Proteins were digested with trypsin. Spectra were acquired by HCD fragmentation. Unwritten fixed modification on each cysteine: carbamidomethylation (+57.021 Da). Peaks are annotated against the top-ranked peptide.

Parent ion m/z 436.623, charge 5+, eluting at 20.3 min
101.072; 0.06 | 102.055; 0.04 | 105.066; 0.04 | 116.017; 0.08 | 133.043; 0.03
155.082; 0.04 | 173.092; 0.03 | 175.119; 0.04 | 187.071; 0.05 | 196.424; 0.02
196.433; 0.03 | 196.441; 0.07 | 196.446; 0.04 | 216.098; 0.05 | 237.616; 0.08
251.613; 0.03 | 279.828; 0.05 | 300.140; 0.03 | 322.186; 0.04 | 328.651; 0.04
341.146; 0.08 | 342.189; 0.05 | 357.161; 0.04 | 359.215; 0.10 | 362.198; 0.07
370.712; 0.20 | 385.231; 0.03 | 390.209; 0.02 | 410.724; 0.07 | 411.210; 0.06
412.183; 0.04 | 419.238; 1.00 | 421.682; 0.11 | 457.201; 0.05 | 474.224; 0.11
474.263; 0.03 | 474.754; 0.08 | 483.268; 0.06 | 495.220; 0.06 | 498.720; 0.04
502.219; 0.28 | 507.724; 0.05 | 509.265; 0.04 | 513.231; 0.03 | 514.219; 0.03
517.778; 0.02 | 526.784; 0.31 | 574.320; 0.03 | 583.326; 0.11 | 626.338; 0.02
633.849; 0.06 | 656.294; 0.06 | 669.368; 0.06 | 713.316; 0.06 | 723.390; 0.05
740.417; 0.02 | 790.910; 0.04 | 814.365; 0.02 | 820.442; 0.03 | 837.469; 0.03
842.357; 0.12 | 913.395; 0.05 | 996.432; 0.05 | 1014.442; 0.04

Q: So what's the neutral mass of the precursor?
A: The m/z less the proton mass (1.00728), all multiplied by 5, is 2178.079 Da.

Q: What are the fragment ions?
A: 175.119 [y1+], 390.209 [y4+], 322.186 [y6++], 740.417 [y7+], 370.712 [y7++], 837.469 [y8+], 419.238 [y8++], 279.828 [y8+++], 483.268 [y9++], 526.784 [y10++], 583.326 [y11++], 633.849 [y12++], 669.368 [y13++], 790.910 [y16++], 342.189 [b4+], 502.219 [b5+], 251.613 [b5++], 300.140 [b6++], 656.294 [b7+], 328.651 [b7++], 713.316 [b8+], 357.161 [b8++], 842.357 [b9+], 421.682 [b9++], 913.395 [b10+], 457.201 [b10++], 1014.442 [b11+], 507.724 [b11++], 626.338 [y6-NH3+], 723.390 [y7-NH3+], 362.198 [y7-NH3++], 820.442 [y8-NH3+], 410.724 [y8-NH3++], 474.263 [y9-H2O++], 474.754 [y9-NH3++], 517.778 [y10-H2O++], 574.320 [y11-H2O++], 996.432 [b11-H2O+], 498.720 [b11-H2O++], 474.224 [a5+], 814.365 [a9+], 155.082 [internal PG], 173.092 [internal AT], 187.071 [internal GE], 216.098 [internal SQ], 341.146 [internal PGGE], 412.183 [internal PGGEA], 513.231 [internal PGGEAT], 101.072 [immonium Q], 102.055 [immonium E], 133.043 [immonium C(cam)]

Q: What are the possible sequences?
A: ARGGCPGGEATLSQPPPRGGTR 99%

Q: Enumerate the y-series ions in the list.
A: y1, y4, y6, y7, y8, y9, y10, y11, y12, y13 and y16.

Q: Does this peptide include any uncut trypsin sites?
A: Uncut after R2 and R18; total 2.